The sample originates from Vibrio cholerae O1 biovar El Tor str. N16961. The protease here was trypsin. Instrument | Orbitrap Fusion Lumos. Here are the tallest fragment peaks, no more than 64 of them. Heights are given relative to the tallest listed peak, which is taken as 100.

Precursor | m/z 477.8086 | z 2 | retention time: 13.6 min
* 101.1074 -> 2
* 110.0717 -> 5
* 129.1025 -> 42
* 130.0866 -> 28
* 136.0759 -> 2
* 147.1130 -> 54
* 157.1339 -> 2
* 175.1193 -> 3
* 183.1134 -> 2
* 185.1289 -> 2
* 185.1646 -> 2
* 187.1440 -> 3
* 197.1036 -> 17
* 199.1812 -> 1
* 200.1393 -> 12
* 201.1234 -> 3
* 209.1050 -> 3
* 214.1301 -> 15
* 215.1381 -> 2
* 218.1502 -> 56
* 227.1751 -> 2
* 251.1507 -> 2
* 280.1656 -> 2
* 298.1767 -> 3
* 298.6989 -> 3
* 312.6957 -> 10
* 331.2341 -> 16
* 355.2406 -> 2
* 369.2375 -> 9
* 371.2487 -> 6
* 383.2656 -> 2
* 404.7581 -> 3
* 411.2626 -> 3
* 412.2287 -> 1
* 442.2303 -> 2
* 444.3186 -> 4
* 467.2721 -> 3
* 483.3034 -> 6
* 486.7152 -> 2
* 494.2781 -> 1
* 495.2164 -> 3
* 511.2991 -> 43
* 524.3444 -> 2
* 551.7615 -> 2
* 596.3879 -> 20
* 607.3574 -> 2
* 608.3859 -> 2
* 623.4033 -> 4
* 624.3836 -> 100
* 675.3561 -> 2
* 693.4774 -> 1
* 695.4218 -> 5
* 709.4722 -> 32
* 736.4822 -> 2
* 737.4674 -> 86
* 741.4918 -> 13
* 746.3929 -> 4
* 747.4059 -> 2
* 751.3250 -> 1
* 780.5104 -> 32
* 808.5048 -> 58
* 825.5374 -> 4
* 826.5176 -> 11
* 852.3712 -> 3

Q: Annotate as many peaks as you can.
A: 147.1130 [y1], 218.1502 [y2], 331.2341 [y3], 444.3186 [y4], 741.4918 [y7], 371.2487 [y7^2], 214.1301 [b2], 412.2287 [b4], 511.2991 [b5], 624.3836 [b6], 312.6957 [b6^2], 737.4674 [b7], 369.2375 [b7^2], 808.5048 [b8], 404.7581 [b8^2], 129.1025 [y1-H2O], 130.0866 [y1-NH3], 200.1393 [y2-H2O], 201.1234 [y2-NH3], 197.1036 [b2-NH3], 494.2781 [b5-NH3], 607.3574 [b6-NH3], 483.3034 [a5], 596.3879 [a6], 709.4722 [a7], 780.5104 [a8], 157.1339 [internal LA-CO], 185.1289 [internal LA], 199.1812 [internal IL-CO], 227.1751 [internal IL], 280.1656 [internal PTV-H2O], 298.1767 [internal PTV], 411.2626 [internal PTVI], 524.3444 [internal PTVIL], 101.1074 [imm. K]

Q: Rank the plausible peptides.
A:
#1 GRPTVILAK, probability 0.99

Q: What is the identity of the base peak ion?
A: The peak at m/z 624.3836 belongs to b6, i.e. the first 6 residues (GRPTVI), charge 1+.

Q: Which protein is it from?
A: Pyruvate dehydrogenase E1 component (VC_2414, Q9KPF4), residues 380 to 388.

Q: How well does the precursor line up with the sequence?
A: Calculated m/z 477.8084 implies an error of +0.5 ppm.